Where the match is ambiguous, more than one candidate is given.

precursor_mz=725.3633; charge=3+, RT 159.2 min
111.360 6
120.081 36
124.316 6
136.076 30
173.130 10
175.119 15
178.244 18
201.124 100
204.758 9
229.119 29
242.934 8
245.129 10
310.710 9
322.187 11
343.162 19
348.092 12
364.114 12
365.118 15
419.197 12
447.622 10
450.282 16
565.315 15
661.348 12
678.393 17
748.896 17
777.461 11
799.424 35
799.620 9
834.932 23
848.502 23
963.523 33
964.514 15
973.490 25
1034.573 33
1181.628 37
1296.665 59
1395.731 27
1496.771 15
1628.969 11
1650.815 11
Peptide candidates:
* DLGGYATTVDFADAVIDKFR: secure
Mods: none
Monoisotopic mass: 2173.0691 Da
Precursor error: -0.5 ppm
Bond coverage: 17 of 19
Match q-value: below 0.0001
From protein: Probable isocitrate dehydrogenase [NAD] subunit beta, mitochondrial (idhb-1, Q93353)
Position in protein: 359-378
Taxon: Caenorhabditis elegans
Measured neutral mass: 2173.068 Da
Residues the ladder does not order: D1-L2
Fragment assignments: 120.08 imm. F, 136.08 imm. Y, 175.12 y1+, 201.12 a2+, 229.12 b2+, 322.19 y2+, 343.16 b4+, 450.28 y3+, 565.32 y4+, 678.39 y5+, 748.90 y13++, 777.46 y6+, 799.42 y14++, 834.93 y15++, 848.50 y7+, 963.52 y8+, 973.49 y18++, 1034.57 y9+, 1181.63 y10+, 1296.67 y11+, 1395.73 y12+, 1496.77 y13+

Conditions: Source species: Caenorhabditis elegans. Conditions of this sample: material: whole body; genotype: wild type; treatment: Escherichia coli OP50 (control); time: 12 h post L4 (young adult); medium: peptone-free medium plates. Proteins were proteolysed with trypsin. Instrument used: Orbitrap Fusion Lumos. Fragmentation used: HCD.